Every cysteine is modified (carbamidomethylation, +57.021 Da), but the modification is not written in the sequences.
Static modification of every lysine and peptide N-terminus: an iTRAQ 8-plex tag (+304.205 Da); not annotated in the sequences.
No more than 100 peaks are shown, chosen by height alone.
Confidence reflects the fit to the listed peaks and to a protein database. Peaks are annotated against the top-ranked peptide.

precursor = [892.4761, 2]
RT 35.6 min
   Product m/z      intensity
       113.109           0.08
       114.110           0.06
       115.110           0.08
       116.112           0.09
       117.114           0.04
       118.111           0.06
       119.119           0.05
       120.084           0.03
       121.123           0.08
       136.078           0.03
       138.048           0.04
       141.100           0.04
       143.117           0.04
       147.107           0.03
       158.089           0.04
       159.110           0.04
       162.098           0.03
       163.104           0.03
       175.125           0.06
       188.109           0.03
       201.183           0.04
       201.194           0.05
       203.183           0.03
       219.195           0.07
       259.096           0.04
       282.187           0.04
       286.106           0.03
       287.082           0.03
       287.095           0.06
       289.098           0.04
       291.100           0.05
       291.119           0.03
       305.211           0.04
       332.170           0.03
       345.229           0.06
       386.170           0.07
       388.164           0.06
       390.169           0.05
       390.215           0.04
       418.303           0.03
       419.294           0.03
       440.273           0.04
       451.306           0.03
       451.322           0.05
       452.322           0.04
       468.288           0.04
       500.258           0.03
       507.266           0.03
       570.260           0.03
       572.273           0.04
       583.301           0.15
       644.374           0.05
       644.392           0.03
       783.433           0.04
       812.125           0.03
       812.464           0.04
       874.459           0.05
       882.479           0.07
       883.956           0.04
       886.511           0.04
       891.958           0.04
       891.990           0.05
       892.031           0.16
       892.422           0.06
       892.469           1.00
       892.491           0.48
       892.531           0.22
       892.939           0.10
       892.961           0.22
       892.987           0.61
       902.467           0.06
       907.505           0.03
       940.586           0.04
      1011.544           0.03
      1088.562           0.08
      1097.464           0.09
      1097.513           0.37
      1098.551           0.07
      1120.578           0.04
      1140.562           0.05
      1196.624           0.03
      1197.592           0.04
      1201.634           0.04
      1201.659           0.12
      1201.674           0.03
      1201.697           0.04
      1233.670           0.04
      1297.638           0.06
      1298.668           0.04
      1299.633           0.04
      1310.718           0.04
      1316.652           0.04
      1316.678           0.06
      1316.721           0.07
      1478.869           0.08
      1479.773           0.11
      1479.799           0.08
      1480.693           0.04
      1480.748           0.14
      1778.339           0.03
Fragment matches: y3 +LGR at 345.229; y6 +AVE at 644.374; y8 +EE at 902.467; y10 +SV at 1088.562; y11 +L at 1201.634; y12 +D at 1316.678; b2 +YD at 583.301; b4 +LS at 783.433; b5 +V at 882.479; b6 +E at 1011.544; b7 +E at 1140.562; y12-H2O at 1298.668; y12-NH3 at 1299.633; a1 at 440.273; p-NH3^2 at 883.956; Y immonium at 136.078; cleaved tag at 305.211; tag reporter at 113.109; tag reporter at 114.110; tag reporter at 115.110; tag reporter at 116.112; tag reporter at 117.114; tag reporter at 118.111; tag reporter at 119.119
Likeliest peptide: YDLSVEEAVELGR
Reliability: high, 99%
Modifications: only the fixed ones | Precursor mass error: +3.9 ppm | Intensity explained: 18% | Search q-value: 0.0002 | Neutral mass: 1782.938 Da

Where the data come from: Taxon: Arachis hypogaea. Recorded for this sample: run type: fraction series; material: shell; extract: high-pH reversed-phase peptide fraction; itraq channels: mixed treatment conditions. Enzyme: trypsin. These spectra were measured on TripleTOF 5600.